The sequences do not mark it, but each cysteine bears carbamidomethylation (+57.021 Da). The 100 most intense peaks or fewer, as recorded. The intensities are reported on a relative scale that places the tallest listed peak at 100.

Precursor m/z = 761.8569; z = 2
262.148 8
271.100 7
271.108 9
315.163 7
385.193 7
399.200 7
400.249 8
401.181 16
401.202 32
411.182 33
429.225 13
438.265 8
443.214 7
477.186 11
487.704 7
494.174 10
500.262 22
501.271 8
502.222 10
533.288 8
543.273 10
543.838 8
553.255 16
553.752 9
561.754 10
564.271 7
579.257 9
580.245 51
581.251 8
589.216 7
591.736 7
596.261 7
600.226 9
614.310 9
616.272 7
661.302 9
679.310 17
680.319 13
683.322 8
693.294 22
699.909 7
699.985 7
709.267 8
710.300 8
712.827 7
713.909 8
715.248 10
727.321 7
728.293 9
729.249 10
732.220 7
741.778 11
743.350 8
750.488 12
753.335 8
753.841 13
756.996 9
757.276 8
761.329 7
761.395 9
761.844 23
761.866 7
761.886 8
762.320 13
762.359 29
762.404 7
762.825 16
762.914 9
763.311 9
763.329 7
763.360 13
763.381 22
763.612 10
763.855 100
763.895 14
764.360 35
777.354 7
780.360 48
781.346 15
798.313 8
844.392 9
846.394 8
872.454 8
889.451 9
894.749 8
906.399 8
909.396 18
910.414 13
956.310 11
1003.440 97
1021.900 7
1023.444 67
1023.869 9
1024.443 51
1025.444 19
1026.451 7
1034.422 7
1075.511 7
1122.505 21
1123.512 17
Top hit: ASELVNETVSACSR
Match probability: 0.99
Chemical formula: C60H103N19O25S; Mass error: -6.6 ppm; Intensity explained: 34%; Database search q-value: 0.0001; Precursor neutral mass: 1521.699 Da
Identified fragments:
262.148  y2
580.245  y5
679.310  y6
780.360  y7
909.396  y8
1023.444  y9
1122.505  y10
561.754  y10^2+
401.202  b4
500.262  b5
614.310  b6
743.350  b7
844.392  b8
661.302  y6-H2O
553.255  y10-NH3^2+
753.335  prec-NH3^2+
553.752  y10-NH3^2+ isotope
581.251  y5 isotope
680.319  y6 isotope
753.841  prec-NH3^2+ isotope
1024.443  y9 isotope
1025.444  y9 2nd isotope
1026.451  y9 3rd isotope
1123.512  y10 isotope

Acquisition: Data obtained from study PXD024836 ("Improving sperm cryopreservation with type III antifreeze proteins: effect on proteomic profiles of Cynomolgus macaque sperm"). Sample details: organism: Macaca fascicularis; material: sperm. The peptides come from proteins digested with trypsin. Tandem mass spectra were obtained on timsTOF Pro.